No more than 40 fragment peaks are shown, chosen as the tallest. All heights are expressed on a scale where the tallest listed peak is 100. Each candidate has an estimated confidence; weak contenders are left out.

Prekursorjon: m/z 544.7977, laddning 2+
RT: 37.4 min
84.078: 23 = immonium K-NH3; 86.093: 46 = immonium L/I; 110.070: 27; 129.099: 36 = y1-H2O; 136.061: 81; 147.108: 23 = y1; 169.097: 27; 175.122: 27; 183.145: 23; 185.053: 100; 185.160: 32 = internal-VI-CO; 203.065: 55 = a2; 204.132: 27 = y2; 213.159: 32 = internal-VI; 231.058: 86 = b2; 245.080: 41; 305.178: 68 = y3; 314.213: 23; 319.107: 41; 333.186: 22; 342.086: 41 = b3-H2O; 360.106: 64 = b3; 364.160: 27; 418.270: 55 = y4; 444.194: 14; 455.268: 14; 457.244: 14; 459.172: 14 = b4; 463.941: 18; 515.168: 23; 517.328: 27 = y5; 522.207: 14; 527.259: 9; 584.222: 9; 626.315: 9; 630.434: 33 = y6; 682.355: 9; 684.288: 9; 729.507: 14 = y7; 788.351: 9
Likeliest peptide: DDEVIVLTGK
Est. probability: 99%
Mods: none | Calculated monoisotopic mass: 1087.5761 Da | Share of listed intensity explained: 53% | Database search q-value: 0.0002 | Neutral mass: 1087.581 Da

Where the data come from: Proteins were proteolysed with trypsin.